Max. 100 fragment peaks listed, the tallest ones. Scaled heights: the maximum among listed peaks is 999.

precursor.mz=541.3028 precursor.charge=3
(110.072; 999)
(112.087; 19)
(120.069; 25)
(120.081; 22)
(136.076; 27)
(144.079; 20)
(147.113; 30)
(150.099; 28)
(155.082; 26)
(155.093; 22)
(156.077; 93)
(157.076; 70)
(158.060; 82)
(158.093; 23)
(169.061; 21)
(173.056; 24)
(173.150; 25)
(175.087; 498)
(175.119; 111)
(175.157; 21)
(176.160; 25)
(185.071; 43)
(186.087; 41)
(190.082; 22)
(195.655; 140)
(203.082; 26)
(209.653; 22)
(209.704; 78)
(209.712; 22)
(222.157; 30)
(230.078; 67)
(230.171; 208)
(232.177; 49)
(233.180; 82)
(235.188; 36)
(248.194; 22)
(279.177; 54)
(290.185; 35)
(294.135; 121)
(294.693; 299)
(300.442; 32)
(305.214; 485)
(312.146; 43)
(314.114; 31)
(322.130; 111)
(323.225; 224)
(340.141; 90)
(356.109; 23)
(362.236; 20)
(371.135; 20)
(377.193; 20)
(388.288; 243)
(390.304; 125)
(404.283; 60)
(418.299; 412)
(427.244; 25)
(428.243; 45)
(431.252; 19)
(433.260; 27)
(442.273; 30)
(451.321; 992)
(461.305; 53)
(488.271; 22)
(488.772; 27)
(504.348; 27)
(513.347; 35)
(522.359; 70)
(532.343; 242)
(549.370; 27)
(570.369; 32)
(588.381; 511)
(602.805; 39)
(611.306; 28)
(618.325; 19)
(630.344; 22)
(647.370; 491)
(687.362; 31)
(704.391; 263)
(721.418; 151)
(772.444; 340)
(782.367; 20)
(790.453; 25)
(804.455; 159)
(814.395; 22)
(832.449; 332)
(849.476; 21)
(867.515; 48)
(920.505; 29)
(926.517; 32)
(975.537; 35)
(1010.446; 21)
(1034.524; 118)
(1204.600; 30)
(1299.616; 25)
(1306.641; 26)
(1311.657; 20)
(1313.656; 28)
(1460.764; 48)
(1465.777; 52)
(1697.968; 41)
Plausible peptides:
- [+304.2071]-INDGQW[+15.9949]HK[+304.2071] (90%)
PTMs: a TMTpro tag on the N-terminus, oxidation on W6 and a TMTpro tag on K8
Formula: C60[13C]14H114N16[15N]4O20
Mass error: -0.2 ppm
Matched intensity: 62%
From protein: Laminin subunit alpha-2 (LAMA2, P24043)
Residues: 2842-2849
Species: Homo sapiens
Residues the ladder does not order: none
Fragment matches: y1 = 451.321 | y2 = 588.381 | y2++ = 294.693 | y3 = 790.453 | y5 = 975.537 | y5++ = 488.271 | y7 = 1204.600 | y7++ = 602.805 | b1 = 418.299 | b2 = 532.343 | b3 = 647.370 | b4 = 704.391 | b5 = 832.449 | b6 = 1034.524 | y2-H2O = 570.369 | y3-H2O = 772.444 | b3-NH3 = 630.344 | b4-NH3 = 687.362 | a1 = 390.304 | a2 = 504.348 | a5 = 804.455 | GQ-CO internal = 158.093 | DG internal = 173.056 | GQ internal = 186.087 | ND internal = 230.078 | W[+15.9949]H-CO internal = 312.146 | W[+15.9949]H internal = 340.141 | H immonium = 110.072 | intact tag = 305.214 | y5++ iso1 = 488.772

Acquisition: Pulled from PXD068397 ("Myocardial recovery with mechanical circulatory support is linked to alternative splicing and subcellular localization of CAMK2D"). Sample source (organism): Homo sapiens. Proteolysis: trypsin. Mass spectrometer: Q Exactive HF-X. The software merged each recognised isotope cluster into one peak at charge 1.